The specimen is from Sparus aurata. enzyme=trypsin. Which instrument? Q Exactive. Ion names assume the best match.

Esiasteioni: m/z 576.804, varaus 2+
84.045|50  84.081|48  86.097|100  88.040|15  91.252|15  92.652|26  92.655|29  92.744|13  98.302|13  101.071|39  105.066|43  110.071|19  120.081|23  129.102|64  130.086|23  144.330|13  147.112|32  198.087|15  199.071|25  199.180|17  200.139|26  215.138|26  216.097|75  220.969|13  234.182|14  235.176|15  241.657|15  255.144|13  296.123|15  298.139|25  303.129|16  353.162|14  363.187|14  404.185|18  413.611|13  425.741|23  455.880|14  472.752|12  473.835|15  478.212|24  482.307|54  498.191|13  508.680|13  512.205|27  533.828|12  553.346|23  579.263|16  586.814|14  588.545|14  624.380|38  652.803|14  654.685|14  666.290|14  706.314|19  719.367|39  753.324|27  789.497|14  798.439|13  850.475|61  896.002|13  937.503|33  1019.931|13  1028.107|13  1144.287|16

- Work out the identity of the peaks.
  482.31 is y4; 553.35 is y5; 624.38 is y6; 850.48 is y8; 425.74 is y8++; 937.50 is y9; 216.10 is b2; 303.13 is b3; 255.14 is y2-NH3; 198.09 is b2-H2O; 199.07 is b2-NH3; 298.14 is int(PEA); 84.05 is immonium E-H2O; 86.10 is immonium L/I; 101.07 is immonium Q

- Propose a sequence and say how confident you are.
  SQSPEAAPLPR, 99%

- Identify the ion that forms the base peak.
  m/z 86.097 is immonium L/I: the immonium ion of leucine or isoleucine.

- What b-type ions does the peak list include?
  b2 and b3.